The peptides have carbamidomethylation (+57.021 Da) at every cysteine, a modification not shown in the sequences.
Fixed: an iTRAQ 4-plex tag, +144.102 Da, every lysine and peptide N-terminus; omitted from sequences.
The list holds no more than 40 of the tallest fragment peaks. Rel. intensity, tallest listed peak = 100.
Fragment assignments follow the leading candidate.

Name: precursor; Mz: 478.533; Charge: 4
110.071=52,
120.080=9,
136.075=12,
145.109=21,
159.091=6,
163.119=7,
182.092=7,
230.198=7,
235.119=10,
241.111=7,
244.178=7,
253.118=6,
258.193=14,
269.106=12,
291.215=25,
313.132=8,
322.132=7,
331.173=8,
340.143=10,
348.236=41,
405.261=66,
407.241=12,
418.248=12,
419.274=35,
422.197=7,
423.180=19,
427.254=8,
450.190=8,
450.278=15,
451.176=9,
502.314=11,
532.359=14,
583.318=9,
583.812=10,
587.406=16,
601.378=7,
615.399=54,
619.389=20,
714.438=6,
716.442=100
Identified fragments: 110.071: imm. H | 120.080: imm. F | 145.109: cleaved tag | 230.198: a1 | 235.119: HP internal | 241.111: MH-CO internal | 258.193: b1 | 269.106: MH internal | 291.215: y1 | 340.143: AMH internal | 348.236: y2 | 405.261: b2 | 418.248: y7-H2O++ | 419.274: y3 | 427.254: y7++ | 502.314: b3 | 532.359: y4 | 583.318: y10-H2O++ | 583.812: y10-NH3++ | 587.406: a4 | 601.378: y5-H2O | 615.399: b4 | 619.389: y5 | 716.442: y6
Shortlist:
1) LFPLIQAMHPSLAGK (0.99)
Explained intensity: 80% | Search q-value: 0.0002 | From protein: Polyadenylate-binding protein 1 (Pabpc1, P29341) | Taxon: Mus musculus | Order taken from the database: I5-M8

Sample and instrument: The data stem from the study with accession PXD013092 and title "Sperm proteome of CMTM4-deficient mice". The sample was obtained from Mus musculus. The sample: material: sperm; itraq mix: Cmtm4 knockout and wild type. Protein cleavage by trypsin. The instrument was Q Exactive.